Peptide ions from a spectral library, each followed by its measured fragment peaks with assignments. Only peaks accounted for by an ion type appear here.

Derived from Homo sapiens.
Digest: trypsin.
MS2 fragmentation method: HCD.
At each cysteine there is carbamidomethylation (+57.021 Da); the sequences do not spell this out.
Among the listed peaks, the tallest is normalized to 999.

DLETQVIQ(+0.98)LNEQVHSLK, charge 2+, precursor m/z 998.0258
129.103 ; intensité 119 (y1-H2O)
147.113 ; intensité 135 (y1)
201.123 ; intensité 308 (a2)
229.118 ; intensité 305 (b2)
230.113 ; intensité 230 (int(TQ))
260.197 ; intensité 59 (y2)
329.181 ; intensité 164 (int(TQV))
347.229 ; intensité 166 (y3)
358.160 ; intensité 325 (b3)
441.197 ; intensité 199 (b4-H2O)
458.225 ; intensité 112 (int(ETQV))
459.208 ; intensité 242 (b4)
484.289 ; intensité 328 (y4)
569.257 ; intensité 209 (b5-H2O)
587.266 ; intensité 299 (b5)
668.328 ; intensité 143 (b6-H2O)
669.317 ; intensité 112 (b6-NH3)
686.336 ; intensité 466 (b6)
711.414 ; intensité 62 (y6)
782.401 ; intensité 62 (b7-NH3)
819.443 ; intensité 128 (y14^2)
840.462 ; intensité 97 (y7)
928.457 ; intensité 129 (b8)
954.499 ; intensité 444 (y8)
1067.584 ; intensité 449 (y9)
1178.610 ; intensité 106 (y10-H2O)
1196.625 ; intensité 714 (y10)
1292.682 ; intensité 115 (y11-NH3)
1309.713 ; intensité 999 (y11)
1408.786 ; intensité 443 (y12)
1536.833 ; intensité 101 (y13)
Probability: 0.99